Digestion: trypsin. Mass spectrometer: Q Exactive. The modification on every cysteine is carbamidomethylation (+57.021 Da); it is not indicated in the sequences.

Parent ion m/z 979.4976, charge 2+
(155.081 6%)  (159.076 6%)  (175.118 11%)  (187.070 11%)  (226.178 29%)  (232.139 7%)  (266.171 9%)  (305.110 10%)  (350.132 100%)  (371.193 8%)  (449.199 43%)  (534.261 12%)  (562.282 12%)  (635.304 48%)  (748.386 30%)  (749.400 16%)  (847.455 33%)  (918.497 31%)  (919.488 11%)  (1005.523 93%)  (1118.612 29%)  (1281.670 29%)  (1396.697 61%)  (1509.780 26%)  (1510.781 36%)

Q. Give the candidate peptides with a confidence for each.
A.
- DAYVIDYISAVLTGGASSR (firm, 99%)

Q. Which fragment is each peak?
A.
b3	350.132
y11	1005.523
y14	1396.697
y7	635.304
b4	449.199
y15 isotope	1510.781
y9	847.455
y10	918.497
y8	748.386
y13	1281.670
y12	1118.612
y15	1509.780
b5	562.282
y6	534.261
b2	187.070
y1	175.118
a2	159.076